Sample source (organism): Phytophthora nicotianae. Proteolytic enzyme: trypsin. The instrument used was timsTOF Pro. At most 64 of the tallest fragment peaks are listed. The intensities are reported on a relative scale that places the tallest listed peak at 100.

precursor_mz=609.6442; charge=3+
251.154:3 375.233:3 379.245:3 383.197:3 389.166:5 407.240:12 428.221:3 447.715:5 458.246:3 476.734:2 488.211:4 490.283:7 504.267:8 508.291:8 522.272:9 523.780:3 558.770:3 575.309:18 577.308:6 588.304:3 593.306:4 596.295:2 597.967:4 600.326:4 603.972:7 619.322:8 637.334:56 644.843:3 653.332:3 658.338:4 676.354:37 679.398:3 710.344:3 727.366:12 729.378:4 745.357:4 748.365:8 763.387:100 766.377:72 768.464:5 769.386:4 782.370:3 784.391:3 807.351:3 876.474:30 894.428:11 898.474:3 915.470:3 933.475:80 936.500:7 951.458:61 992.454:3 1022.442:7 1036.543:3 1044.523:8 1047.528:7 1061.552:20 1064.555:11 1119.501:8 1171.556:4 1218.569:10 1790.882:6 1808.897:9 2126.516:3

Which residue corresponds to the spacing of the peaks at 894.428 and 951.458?
The gap equals 57.030 and corresponds to glycine (G), which has a residue mass of 57.021.

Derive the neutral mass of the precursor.
Neutral mass = 3 × (m/z − 1.00728) = 1825.911 Da.

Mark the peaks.
375.233: y3
504.267: y4
575.309: y5
676.354: y6
763.387: y7
876.474: y8
933.475: y9
1061.552: y10
251.154: b2
407.240: b4
508.291: b5
637.334: b6
766.377: b7
894.428: b8
447.715: b8^2+
951.458: b9
1064.555: b10
658.338: y6-18
915.470: y9-18
458.246: y9-18^2+
1044.523: y10-17
522.272: y10-18^2+
490.283: b5-18
619.322: b6-18
748.365: b7-18
1047.528: b10-17
523.780: b10-18^2+
653.332: b13-18^2+
379.245: a4
1036.543: a10
603.972: p-17^3+
389.166: int(STAE)

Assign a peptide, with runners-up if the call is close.
HLGVTEEQGLSTAEVEK - 99%

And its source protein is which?
P-type Ca(2+) transporter (L917_13045, W2KRL9), residues 19 to 35 (other genes whose proteins hold it: 2).

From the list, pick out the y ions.
y3, y4, y5, y6, y7, y8, y9 and y10.